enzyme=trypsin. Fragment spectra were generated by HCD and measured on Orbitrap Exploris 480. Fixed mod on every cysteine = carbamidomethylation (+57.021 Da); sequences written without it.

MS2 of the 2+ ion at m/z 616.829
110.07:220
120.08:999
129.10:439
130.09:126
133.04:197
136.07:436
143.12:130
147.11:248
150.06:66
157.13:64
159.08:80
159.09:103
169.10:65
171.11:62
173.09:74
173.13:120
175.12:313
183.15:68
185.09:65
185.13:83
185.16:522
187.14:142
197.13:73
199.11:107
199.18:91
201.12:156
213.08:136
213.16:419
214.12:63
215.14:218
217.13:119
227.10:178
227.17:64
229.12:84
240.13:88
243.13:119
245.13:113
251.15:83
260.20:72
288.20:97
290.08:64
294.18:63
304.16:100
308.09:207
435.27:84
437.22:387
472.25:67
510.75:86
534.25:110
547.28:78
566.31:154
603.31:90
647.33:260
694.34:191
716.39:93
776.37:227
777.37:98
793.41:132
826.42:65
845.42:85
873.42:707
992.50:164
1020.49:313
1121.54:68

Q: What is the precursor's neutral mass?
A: Take the m/z, subtract 1.00728, multiply what remains by 2, and you get 1231.643 Da.

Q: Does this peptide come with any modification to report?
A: No modification to report.

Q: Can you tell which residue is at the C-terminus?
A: That is arginine (R).

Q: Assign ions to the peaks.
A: 120.08 imm. F, 175.12 y(1), 185.16 a(2), 187.14 int(LT-CO), 197.13 int(LT-H2O), 199.11 int(PE-CO), 213.16 b(2), 215.14 int(LT), 217.13 int(FP-CO), 227.10 int(PE), 245.13 int(FP), 304.16 y(2), 437.22 y(7) 2+, 510.75 y(8) 2+, 534.25 y(4), 647.33 y(5), 776.37 y(6), 873.42 y(7), 1020.49 y(8)

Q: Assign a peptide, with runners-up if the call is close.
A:
#1 LVFPELTEER (confidence 99%)
Looks chimeric with: IEFEIGEEIR (2+), giving 243.13 b(2), 288.20 y(2), 603.31 y(5), 716.39 y(6), 845.42 y(7), 992.50 y(8), 1121.54 y(9)